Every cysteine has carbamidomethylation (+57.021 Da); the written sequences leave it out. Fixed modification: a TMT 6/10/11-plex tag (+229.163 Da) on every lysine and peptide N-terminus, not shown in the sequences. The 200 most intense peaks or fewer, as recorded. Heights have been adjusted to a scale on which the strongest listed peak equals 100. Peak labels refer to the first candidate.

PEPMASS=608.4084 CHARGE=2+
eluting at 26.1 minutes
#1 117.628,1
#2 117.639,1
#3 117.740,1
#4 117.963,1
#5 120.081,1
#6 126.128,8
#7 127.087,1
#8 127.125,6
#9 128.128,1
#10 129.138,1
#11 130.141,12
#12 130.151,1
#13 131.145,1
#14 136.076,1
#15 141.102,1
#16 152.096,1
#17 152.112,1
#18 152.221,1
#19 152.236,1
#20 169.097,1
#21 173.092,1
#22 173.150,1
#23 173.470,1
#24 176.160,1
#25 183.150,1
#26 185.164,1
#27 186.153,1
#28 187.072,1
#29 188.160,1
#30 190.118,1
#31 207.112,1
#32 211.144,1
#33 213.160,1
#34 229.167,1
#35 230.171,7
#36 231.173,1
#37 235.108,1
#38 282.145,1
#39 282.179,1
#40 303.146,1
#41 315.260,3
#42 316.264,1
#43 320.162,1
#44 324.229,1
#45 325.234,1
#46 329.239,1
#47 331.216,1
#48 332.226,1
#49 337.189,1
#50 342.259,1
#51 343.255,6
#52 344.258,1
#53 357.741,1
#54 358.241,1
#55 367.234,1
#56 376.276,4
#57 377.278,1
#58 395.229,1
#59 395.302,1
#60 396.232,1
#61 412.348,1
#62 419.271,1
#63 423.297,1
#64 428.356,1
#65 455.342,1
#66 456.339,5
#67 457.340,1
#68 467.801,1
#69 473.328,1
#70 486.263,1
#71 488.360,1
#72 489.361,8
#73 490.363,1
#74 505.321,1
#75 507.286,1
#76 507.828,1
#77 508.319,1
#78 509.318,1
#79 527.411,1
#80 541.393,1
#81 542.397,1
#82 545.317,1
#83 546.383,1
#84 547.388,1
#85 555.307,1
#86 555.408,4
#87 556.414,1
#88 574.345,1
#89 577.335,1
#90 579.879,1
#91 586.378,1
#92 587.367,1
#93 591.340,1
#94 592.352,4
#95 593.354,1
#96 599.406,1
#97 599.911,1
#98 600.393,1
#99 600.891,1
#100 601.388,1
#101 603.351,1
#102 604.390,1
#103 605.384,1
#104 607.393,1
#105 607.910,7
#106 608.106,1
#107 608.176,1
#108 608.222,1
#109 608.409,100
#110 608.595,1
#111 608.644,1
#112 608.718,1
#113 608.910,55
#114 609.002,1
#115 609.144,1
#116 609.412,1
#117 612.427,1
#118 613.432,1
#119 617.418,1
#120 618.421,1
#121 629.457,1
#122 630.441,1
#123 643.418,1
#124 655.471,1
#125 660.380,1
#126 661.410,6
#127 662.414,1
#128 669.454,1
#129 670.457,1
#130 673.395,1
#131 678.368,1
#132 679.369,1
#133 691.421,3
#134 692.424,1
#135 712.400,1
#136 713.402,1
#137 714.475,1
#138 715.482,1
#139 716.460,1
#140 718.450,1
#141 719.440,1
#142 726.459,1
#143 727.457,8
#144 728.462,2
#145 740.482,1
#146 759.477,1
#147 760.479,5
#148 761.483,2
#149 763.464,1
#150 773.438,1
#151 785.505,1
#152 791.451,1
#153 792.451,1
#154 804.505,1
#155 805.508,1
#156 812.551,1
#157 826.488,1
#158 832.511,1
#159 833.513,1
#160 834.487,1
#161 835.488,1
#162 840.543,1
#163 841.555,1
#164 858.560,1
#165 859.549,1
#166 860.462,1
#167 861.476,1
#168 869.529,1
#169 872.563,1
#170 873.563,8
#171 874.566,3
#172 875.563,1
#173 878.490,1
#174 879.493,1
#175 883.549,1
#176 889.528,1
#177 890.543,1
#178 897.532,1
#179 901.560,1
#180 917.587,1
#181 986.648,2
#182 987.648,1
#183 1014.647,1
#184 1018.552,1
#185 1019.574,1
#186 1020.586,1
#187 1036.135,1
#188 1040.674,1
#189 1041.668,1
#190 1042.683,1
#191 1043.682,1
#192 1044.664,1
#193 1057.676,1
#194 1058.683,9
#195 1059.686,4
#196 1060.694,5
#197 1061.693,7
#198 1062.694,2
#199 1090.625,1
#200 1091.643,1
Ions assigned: tag reporter at 126.13; tag reporter at 127.13; tag reporter at 128.13; tag reporter at 129.14; tag reporter at 130.14; tag reporter at 131.15; int LV-CO at 185.16; int LV at 213.16; whole tag at 230.17; whole tag M+1 at 231.17; a1+ at 315.26; a1+ M+1 at 316.26; b1+ at 343.26; b1+ M+1 at 344.26; y1+ at 376.28; y1+ M+1 at 377.28; b2+ at 456.34; b2+ M+1 at 457.34; y2+ at 489.36; y2+ M+1 at 490.36; a3+ at 527.41; b3+ at 555.41; b3+ M+1 at 556.41; y3-H2O+ at 586.38; y3-NH3+ at 587.37; precursor-H2O++ at 599.41; precursor-H2O++ M+1 at 599.91; y3+ at 604.39; precursor++ at 608.41; b4+ at 612.43; b4+ M+1 at 613.43; y4+ at 661.41; y4+ M+1 at 662.41; b5+ at 727.46; b5+ M+1 at 728.46; y5+ at 760.48; y5+ M+1 at 761.48; a6+ at 812.55; b6+ at 840.54; y6+ at 873.56; y6+ M+1 at 874.57; y6+ M+2 at 875.56
Top hit: ILVGDIK
Match confidence: 99%
Modifications: only the fixed ones
Formula: C51[13C]8H104N10[15N]2O14
Explained intensity: 59%
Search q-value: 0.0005
Protein's organism: Chlamydomonas reinhardtii
Order taken from the database: none

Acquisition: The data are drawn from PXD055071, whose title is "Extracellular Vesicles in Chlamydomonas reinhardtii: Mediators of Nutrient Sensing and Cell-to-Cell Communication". Organism: Chlamydomonas reinhardtii. Enzyme: trypsin. The peptide ions were fragmented by HCD; the mass spectrometer was Orbitrap Fusion.